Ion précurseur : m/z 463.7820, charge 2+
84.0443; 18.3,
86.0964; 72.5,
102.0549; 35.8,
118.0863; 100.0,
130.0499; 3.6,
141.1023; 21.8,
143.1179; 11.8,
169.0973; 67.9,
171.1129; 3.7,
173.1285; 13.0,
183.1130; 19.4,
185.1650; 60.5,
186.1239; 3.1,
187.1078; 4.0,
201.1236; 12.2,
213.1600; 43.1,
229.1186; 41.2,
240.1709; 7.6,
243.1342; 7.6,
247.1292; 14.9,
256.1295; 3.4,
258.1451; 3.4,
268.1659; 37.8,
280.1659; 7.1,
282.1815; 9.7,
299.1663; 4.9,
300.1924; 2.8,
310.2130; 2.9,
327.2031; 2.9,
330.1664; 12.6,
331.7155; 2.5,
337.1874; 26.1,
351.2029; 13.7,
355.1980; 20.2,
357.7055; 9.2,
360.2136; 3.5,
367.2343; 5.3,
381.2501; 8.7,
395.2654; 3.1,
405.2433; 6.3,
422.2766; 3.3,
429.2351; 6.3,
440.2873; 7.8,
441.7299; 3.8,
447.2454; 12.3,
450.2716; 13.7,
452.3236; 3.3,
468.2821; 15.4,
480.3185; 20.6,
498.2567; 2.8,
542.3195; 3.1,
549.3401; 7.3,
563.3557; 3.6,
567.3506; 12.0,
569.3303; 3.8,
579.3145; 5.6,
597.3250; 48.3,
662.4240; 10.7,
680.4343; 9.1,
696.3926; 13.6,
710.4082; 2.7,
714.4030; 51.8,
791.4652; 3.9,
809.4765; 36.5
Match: VLPAVSLEV [0.99]
Modifications: none
Molecular formula: C43H75N9O13
Precursor error: +1.1 ppm
Bond coverage: 7 of 8
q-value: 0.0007
Species: Homo sapiens
Residues the ladder does not order: V1-L2
Peak annotations: 84.0443 Imm-E-H2O, 86.0964 Imm-L/I, 102.0549 Imm-E, 118.0863 y1, 141.1023 int PA-CO, 143.1179 int AV-CO, 169.0973 int PA, 171.1129 int AV, 173.1285 int SL-CO, 183.1130 int SL-H2O, 185.1650 a2, 187.1078 int VS, 201.1236 int SL, 213.1600 b2, 229.1186 y2-H2O, 243.1342 int LE, 247.1292 y2, 258.1451 int AVS, 268.1659 int PAV, 282.1815 int LPA, 300.1924 int VSL, 310.2130 b3, 330.1664 int SLE, 355.1980 int PAVS, 360.2136 y3, 381.2501 b4, 429.2351 y4-H2O, 447.2454 y4, 452.3236 a5, 468.2821 int PAVSL, 480.3185 b5, 549.3401 b6-H2O, 567.3506 b6, 597.3250 int PAVSLE, 662.4240 b7-H2O, 680.4343 b7, 696.3926 y7-H2O, 714.4030 y7, 791.4652 b8-H2O, 809.4765 b8

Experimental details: The sample was sourced from Homo sapiens. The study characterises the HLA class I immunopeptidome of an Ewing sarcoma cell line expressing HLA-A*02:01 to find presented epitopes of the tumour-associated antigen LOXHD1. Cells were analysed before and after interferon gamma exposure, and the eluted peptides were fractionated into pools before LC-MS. The analysis was done without digesting the sample with a protease. Acquired on Orbitrap Fusion with HCD.